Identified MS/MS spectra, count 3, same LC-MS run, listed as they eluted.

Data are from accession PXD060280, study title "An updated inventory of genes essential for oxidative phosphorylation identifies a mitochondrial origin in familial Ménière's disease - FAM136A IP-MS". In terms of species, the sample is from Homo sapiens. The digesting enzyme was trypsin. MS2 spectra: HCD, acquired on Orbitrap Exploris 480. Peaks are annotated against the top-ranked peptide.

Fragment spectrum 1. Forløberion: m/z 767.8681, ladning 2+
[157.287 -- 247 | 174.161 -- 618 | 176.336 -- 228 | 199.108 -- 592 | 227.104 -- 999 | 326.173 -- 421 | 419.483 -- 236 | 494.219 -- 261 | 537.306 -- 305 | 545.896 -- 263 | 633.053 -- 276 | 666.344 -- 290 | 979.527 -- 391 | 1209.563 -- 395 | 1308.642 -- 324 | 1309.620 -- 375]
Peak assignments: 537.306: y4 | 666.344: y5 | 979.527: y8 | 1209.563: y10 | 1308.642: y11 | 227.104: b2 | 326.173: b3 | 199.108: a2
Candidate: PEVDDEALEKFDK, 90%
Chemical formula: C67H103N15O26; Precursor mass error: +1.2 ppm; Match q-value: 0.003; Protein: Beta-lactoglobulin (LGB, P02754)

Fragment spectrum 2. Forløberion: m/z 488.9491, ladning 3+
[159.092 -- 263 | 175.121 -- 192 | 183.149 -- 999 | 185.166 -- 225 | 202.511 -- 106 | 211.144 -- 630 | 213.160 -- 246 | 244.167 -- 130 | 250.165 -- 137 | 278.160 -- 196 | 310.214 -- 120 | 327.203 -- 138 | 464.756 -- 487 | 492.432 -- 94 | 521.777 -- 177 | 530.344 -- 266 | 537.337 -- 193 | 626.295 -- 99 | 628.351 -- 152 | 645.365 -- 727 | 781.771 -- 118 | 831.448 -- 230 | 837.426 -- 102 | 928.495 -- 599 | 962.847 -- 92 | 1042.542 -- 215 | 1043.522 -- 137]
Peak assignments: 175.121: y1 | 530.344: y4 | 645.365: y5 | 831.448: y6 | 928.495: y7 | 464.756: y7 2+ | 1042.542: y8 | 521.777: y8 2+ | 211.144: b2 | 310.214: b3 | 537.337: b5 | 628.351: y5-NH3 | 183.149: a2 | 185.166: int(IV-CO) | 213.160: int(IV) | 327.203: int(VLN) | 626.295: int(PWDQV) | 159.092: imm(W)
Candidate: PIVLNPWDQVKR, 99%
Chemical formula: C68H109N19O17; Precursor mass error: +0.4 ppm; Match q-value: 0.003; Protein: Alpha-S2-casein (CSN1S2, P02663)

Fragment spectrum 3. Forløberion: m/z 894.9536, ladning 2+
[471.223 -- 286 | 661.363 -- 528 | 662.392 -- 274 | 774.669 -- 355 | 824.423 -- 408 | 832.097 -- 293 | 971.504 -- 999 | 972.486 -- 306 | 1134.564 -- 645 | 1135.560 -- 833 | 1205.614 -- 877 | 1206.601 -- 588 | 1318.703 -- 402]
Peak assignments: 661.363: y5 | 824.423: y6 | 971.504: y7 | 1134.564: y8 | 1205.614: y9 | 1318.703: y10 | 471.223: b4 | 1135.560: y8 isotope
Candidate: VNQELAYFYPELFR, 90%
Chemical formula: C86H121N19O23; Precursor mass error: +2.4 ppm; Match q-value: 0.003; Protein: Alpha-S1-casein (CSN1S1, P02662)